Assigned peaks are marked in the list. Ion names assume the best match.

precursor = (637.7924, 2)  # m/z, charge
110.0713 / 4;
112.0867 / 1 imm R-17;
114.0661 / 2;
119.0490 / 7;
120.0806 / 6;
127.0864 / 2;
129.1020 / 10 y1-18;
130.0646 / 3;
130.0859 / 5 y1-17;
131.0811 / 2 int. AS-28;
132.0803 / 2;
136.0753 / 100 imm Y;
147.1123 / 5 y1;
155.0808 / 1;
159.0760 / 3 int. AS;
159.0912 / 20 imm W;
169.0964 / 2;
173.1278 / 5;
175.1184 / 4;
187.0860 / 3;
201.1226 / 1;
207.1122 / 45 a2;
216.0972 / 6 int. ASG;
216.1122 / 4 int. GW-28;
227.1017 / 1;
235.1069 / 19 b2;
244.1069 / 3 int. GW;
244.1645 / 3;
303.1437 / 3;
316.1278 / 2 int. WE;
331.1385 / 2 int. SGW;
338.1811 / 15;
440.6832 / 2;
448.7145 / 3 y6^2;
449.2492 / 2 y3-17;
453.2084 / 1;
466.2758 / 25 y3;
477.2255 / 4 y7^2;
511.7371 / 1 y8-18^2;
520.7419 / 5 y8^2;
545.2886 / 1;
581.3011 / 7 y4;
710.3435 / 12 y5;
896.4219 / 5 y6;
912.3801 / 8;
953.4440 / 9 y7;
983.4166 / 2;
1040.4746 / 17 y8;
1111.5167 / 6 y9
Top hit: YASGWEDYRK
Confidence in the match: 99%
Mods: none; Molecular formula: C58H79N15O18; Mass error: -2.0 ppm; Explained intensity: 80%; Bond coverage: 8 of 9; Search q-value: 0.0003

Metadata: The sample comes from Rattus norvegicus. Sample conditions: method: nanoLC-MS/MS, data-dependent acquisition, label-free. The protein sample was treated with trypsin for digestion.